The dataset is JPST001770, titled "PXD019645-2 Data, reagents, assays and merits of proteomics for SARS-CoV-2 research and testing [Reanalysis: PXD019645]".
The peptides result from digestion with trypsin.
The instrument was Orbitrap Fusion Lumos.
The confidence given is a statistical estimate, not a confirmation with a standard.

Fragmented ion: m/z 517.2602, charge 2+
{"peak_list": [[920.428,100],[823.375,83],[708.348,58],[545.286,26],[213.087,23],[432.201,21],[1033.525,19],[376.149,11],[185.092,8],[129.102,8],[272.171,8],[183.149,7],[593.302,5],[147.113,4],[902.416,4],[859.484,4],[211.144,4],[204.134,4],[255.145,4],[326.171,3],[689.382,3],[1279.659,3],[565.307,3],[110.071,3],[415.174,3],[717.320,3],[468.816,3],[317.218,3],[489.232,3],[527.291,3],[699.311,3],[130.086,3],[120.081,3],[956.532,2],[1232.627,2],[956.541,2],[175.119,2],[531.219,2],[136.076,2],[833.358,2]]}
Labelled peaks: {"175.119": "y1 +R", "272.171": "y2 +P", "432.201": "y3 +C(cam)", "545.286": "y4 +I", "708.348": "y5 +Y", "823.375": "y6 +D", "920.428": "y7 +P", "211.144": "b2 +LP", "326.171": "b3 +D", "489.232": "b4 +Y", "255.145": "y2-NH3", "415.174": "y3-NH3", "902.416": "y7-H2O", "183.149": "a2", "185.092": "int. PD-CO", "213.087": "int. PD", "376.149": "int. PDY", "136.076": "immonium Y"}
Interpretation: LPDYIC(cam)PR - 99%
Mods: carbamidomethylation on C6; Monoisotopic mass: 1032.5063 Da; Mass error: -0.4 ppm; Intensity explained: 81%; Bonds covered: 7 of 7; Measured neutral mass: 1032.506 Da; Residues the ladder does not order: none